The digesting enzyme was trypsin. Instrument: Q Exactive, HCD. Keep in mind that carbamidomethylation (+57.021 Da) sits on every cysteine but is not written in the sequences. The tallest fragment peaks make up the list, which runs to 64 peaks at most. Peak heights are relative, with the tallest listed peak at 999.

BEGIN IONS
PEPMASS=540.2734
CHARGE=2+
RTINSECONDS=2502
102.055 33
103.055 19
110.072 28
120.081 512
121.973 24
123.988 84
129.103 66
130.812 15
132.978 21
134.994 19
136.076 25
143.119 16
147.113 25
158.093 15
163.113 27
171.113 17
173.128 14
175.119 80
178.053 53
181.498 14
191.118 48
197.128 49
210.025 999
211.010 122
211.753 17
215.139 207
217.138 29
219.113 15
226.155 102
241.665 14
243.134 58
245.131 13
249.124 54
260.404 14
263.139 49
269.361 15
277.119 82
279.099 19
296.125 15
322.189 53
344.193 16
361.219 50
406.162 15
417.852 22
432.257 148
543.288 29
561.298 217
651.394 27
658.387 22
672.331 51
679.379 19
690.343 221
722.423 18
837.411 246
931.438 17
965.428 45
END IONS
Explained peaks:
- 175.119: y1
- 361.219: y3
- 432.257: y4
- 561.298: y5
- 690.343: y6
- 837.411: y7
- 243.134: b2
- 158.093: y1-NH3
- 344.193: y3-NH3
- 543.288: y5-H2O
- 672.331: y6-H2O
- 102.055: a1
- 215.139: a2
- 249.124: int FE-CO
- 277.119: int FE
- 406.162: int FEE
- 120.081: imm. F
Plausible peptides: {"ELFEEASVR": "confident, 99%"}
Modified residues: none
Elemental formula: C47H74N12O17
Theoretical neutral mass: 1078.5295 Da
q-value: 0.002
Observed mass: 1078.532 Da
Order not fixed by the main ion series: E1-L2, S7-V8